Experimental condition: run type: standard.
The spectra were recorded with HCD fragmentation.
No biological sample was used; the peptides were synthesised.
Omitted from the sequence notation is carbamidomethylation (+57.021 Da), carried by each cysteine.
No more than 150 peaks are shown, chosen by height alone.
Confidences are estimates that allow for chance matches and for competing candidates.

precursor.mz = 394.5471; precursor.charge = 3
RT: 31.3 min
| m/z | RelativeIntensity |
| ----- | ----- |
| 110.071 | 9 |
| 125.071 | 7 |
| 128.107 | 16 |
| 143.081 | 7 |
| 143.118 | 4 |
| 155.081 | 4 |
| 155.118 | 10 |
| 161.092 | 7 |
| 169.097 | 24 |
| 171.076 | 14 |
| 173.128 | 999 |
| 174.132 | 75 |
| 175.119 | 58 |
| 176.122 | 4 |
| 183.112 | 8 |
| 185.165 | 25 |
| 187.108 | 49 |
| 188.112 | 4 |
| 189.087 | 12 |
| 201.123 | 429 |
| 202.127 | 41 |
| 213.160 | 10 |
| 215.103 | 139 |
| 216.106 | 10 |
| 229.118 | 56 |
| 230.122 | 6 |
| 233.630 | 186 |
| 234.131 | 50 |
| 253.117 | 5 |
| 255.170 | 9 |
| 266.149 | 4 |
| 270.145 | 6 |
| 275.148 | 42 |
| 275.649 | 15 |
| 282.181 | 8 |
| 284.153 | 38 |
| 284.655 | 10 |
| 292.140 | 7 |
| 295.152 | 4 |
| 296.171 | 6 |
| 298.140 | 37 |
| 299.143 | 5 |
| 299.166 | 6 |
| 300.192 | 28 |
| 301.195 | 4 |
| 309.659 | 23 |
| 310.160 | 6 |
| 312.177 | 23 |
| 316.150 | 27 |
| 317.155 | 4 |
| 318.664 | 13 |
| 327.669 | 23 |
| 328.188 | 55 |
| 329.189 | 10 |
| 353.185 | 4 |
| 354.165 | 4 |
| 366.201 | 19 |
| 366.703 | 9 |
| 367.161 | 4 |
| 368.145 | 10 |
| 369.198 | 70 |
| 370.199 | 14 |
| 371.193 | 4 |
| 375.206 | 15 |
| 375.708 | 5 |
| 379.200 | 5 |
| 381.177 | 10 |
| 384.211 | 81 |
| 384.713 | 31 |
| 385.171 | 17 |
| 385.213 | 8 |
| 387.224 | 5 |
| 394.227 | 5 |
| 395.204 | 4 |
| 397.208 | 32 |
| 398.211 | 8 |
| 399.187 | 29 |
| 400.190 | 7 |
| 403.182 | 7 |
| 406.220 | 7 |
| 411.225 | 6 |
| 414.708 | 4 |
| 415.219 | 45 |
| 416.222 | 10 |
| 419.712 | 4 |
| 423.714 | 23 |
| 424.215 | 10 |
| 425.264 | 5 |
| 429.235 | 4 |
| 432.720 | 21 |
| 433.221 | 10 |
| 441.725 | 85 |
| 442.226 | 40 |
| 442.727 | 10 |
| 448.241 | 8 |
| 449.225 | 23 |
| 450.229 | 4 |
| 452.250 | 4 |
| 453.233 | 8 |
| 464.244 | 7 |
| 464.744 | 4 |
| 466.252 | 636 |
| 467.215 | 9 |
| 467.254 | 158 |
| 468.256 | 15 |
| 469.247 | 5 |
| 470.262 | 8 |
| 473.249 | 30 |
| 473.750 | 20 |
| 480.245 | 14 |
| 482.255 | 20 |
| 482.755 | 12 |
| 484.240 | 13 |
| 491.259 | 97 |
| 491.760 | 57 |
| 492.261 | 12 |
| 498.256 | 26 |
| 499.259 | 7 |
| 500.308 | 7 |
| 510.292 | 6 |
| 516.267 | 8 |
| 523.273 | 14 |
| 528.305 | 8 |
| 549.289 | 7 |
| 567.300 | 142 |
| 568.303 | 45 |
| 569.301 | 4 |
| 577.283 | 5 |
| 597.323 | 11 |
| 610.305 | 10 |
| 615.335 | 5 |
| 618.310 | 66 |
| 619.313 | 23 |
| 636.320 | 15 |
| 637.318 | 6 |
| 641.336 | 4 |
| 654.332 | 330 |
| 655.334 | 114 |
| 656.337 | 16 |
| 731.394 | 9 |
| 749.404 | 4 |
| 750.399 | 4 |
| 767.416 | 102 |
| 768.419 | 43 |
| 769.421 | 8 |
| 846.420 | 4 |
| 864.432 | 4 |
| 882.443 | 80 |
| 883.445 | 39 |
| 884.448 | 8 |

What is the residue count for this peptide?
11 residues in total.

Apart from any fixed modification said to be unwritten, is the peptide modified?
No, none to report.

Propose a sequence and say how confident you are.
* SLVDLSTPGHR - 0.99

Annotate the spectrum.
175.12 is y1+, 312.18 is y2+, 369.20 is y3+, 466.25 is y4+, 233.63 is y4++, 567.30 is y5+, 284.15 is y5++, 654.33 is y6+, 327.67 is y6++, 767.42 is y7+, 384.21 is y7++, 882.44 is y8+, 441.73 is y8++, 491.26 is y9++, 201.12 is b2+, 300.19 is b3+, 415.22 is b4+, 528.31 is b5+, 615.34 is b6+, 295.15 is y2-NH3+, 448.24 is y4-H2O+, 449.23 is y4-NH3+, 549.29 is y5-H2O+, 275.15 is y5-H2O++, 636.32 is y6-H2O+, 318.66 is y6-H2O++, 749.40 is y7-H2O+, 375.21 is y7-H2O++, 864.43 is y8-H2O+, 432.72 is y8-H2O++, 482.26 is y9-H2O++, 183.11 is b2-H2O+, 282.18 is b3-H2O+, 397.21 is b4-H2O+, 510.29 is b5-H2O+, 597.32 is b6-H2O+, 173.13 is a2+, 387.22 is a4+, 500.31 is a5+, 155.08 is internal-PG, 161.09 is internal-ST-CO, 171.08 is internal-ST-H2O, 185.17 is internal-LV-CO, 187.11 is internal-VD-CO, 189.09 is internal-ST, 213.16 is internal-LV, 215.10 is internal-VD, 229.12 is internal-DL, 292.14 is internal-PGH, 298.14 is internal-DLS-H2O, 316.15 is internal-DLS, 328.19 is internal-LVD, 110.07 is Imm-H, 174.13 is a2+ isotope, 176.12 is y1+ isotope, 188.11 is internal-VD-CO isotope, 202.13 is b2+ isotope, 216.11 is internal-VD isotope, 230.12 is internal-DL isotope, 234.13 is y4++ isotope, 275.65 is y5-H2O++ isotope, 284.66 is y5++ isotope, 299.14 is internal-DLS-H2O isotope, 301.20 is b3+ isotope, 317.16 is internal-DLS isotope, 329.19 is internal-LVD isotope, 370.20 is y3+ isotope, 375.71 is y7-H2O++ isotope, 384.71 is y7++ isotope, 385.21 is y7++ 2nd isotope, 398.21 is b4-H2O+ isotope, 416.22 is b4+ isotope, 433.22 is y8-H2O++ isotope, 442.23 is y8++ isotope, 442.73 is y8++ 2nd isotope, 450.23 is y4-NH3+ isotope, 467.25 is y4+ isotope, 468.26 is y4+ 2nd isotope, 482.76 is y9-H2O++ isotope, 491.76 is y9++ isotope, 492.26 is y9++ 2nd isotope, 568.30 is y5+ isotope, 637.32 is y6-H2O+ isotope, 655.33 is y6+ isotope, 656.34 is y6+ 2nd isotope, 768.42 is y7+ isotope, 769.42 is y7+ 2nd isotope, 883.45 is y8+ isotope, 884.45 is y8+ 2nd isotope